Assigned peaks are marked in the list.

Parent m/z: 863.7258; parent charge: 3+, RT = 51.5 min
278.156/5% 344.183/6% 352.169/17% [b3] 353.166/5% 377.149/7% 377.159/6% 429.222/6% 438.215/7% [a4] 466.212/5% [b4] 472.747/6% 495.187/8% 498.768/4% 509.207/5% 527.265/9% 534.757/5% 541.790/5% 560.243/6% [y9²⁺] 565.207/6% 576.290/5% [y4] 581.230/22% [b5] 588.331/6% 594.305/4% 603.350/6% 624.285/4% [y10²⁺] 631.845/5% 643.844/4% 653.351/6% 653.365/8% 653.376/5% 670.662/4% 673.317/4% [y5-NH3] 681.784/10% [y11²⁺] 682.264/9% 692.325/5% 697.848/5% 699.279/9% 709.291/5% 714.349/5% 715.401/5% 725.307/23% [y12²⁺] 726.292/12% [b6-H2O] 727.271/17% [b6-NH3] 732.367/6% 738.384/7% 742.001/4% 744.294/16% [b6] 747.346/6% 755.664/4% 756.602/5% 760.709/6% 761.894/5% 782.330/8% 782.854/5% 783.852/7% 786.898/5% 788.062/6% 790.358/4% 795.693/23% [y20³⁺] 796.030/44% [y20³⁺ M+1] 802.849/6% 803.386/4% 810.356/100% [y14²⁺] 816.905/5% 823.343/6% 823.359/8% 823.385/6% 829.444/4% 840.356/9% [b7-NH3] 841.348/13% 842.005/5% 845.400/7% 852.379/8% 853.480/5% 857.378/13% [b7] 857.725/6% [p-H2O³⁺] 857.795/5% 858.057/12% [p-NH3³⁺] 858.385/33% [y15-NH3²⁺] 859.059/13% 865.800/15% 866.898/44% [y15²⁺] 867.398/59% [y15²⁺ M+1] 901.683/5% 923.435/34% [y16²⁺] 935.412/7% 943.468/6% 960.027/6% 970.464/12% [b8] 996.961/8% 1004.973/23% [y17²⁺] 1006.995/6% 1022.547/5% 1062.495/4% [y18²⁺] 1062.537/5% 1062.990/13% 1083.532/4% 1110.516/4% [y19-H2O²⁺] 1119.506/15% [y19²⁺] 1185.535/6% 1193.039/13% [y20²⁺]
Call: GFFNDYLLGLSDQAEDNNHYTR (0.99)
Explained intensity: 58% | Observed mass: 2588.156 Da | Residues whose order the peaks leave open: G1-F2, G9-L10, A14-N18, H19-R22

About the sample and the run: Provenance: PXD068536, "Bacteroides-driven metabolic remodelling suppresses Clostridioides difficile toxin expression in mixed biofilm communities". Taxonomy: Phocaeicola dorei CL02T00C15. Conditions of this sample: strain: CL02T00C15; medium: SAB+ broth. Proteins were digested with trypsin. Source instrument: timsTOF Pro.